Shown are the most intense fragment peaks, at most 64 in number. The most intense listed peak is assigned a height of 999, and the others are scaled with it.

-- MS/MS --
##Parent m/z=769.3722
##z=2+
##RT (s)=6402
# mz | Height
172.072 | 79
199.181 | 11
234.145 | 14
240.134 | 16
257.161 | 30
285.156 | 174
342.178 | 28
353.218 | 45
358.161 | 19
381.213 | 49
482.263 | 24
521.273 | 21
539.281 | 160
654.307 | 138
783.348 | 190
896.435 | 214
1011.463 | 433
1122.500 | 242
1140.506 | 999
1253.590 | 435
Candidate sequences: {"GNLIEDIEDGTFSK": 0.99}
Formula: C66H104N16O26; Calculated monoisotopic mass: 1536.7308 Da; Precursor mass error: -0.6 ppm; Intensity explained: 97%; Protein match: Mimecan (OGN, P20774); Position in protein: 152-165; Taxon: Homo sapiens; Precursor neutral mass: 1536.730 Da; Peptide ends: one end was not made by the enzyme
Explained peaks: 234.145 (y2) | 381.213 (y3) | 482.263 (y4) | 539.281 (y5) | 654.307 (y6) | 783.348 (y7) | 896.435 (y8) | 1011.463 (y9) | 1140.506 (y10) | 1253.590 (y11) | 172.072 (b2) | 285.156 (b3) | 521.273 (y5-18) | 1122.500 (y10-18) | 257.161 (a3) | 358.161 (int(IED))

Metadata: Organism: Homo sapiens. Digestion of the proteins employed trypsin. The instrument in this experiment was Q Exactive.